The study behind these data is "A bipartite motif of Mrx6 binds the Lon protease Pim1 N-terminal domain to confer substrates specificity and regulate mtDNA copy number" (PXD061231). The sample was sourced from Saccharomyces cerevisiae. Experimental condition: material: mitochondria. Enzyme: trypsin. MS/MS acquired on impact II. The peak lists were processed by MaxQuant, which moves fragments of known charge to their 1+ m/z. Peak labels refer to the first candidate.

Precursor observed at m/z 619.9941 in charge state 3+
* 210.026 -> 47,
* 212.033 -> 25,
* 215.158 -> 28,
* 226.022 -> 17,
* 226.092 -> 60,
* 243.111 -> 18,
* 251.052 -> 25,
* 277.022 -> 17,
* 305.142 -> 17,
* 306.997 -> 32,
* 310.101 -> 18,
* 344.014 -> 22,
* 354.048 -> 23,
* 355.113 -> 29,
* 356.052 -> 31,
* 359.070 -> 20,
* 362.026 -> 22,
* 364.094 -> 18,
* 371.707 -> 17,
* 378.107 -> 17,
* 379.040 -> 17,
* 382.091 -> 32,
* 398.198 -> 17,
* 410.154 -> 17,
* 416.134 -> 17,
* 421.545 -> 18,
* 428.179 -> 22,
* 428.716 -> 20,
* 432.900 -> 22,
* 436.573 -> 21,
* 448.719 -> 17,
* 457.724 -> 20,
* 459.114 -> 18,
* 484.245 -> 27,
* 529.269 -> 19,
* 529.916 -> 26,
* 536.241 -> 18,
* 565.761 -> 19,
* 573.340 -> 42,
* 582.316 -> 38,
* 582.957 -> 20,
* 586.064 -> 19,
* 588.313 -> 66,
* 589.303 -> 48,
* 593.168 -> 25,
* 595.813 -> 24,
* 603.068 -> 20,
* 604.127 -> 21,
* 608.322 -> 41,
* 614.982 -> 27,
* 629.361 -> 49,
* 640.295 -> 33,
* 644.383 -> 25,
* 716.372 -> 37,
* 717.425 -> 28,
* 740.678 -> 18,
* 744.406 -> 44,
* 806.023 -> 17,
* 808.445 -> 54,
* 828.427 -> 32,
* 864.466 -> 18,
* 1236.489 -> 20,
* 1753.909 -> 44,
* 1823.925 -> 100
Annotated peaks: 243.11 b2, 428.72 b7^2+, 448.72 b8-NH3^2+, 629.36 y11^2+, 717.43 y6, 808.45 y14^2+
Best candidate: NQETQRVGDILQSELK
Certainty: high, 90%
PTMs: none; Elemental formula: C77H132N24O29; Theoretical neutral mass: 1856.9592 Da; Cleavages seen: 4 of 15; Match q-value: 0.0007; Observed mass: 1856.960 Da; Stretches of unproven order: N1-Q2, E3-Q5, R6-V7, G8-I10, L11-K16